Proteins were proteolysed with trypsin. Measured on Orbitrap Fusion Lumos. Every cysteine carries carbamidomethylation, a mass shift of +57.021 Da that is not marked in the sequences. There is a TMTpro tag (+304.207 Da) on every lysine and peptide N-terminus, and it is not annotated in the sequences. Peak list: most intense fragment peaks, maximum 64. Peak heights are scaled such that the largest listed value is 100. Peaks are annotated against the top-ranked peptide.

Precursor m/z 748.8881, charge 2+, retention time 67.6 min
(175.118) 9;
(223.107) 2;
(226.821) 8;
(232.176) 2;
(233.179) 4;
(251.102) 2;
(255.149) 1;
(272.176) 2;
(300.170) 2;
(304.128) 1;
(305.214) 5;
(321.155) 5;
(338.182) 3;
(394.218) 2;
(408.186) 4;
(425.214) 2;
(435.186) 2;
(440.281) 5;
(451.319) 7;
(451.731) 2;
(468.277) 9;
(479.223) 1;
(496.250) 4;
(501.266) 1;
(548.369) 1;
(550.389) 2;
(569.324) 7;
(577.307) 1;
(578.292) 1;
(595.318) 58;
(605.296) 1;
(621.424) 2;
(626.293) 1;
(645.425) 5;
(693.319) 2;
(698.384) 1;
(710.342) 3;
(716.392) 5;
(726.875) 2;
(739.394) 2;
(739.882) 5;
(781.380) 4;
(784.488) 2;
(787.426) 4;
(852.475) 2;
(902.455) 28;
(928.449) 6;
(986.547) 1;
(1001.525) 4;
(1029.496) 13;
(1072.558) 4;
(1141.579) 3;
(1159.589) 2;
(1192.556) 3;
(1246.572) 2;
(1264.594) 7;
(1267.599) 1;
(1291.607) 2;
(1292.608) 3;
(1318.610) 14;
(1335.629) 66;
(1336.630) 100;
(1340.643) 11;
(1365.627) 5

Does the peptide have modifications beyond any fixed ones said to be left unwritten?
No modifications to list.

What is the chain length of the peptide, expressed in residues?
Its length is 10 residues.

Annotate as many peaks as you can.
175.118 (y1+ +R) | 338.182 (y2+ +Y) | 425.214 (y3+ +S) | 496.250 (y4+ +A) | 595.318 (y5+ +V) | 710.342 (y6+ +D) | 781.380 (y7+ +A) | 928.449 (y8+ +F) | 1029.496 (y9+ +T) | 468.277 (b1+ +Y) | 569.324 (b2+ +T) | 716.392 (b3+ +F) | 787.426 (b4+ +A) | 902.455 (b5+ +D) | 1001.525 (b6+ +V) | 1072.558 (b7+ +A) | 1159.589 (b8+ +S) | 321.155 (y2-NH3+) | 408.186 (y3-NH3+) | 479.223 (y4-NH3+) | 577.307 (y5-H2O+) | 578.292 (y5-NH3+) | 693.319 (y6-NH3+) | 698.384 (b3-H2O+) | 1141.579 (b8-H2O+) | 440.281 (a1+) | 739.882 (prec-H2O++) | 223.107 (internal-SY-CO) | 251.102 (internal-SY) | 435.186 (internal-TFAD) | 305.214 (tag ion)

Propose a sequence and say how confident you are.
YTFADVASYR [99%]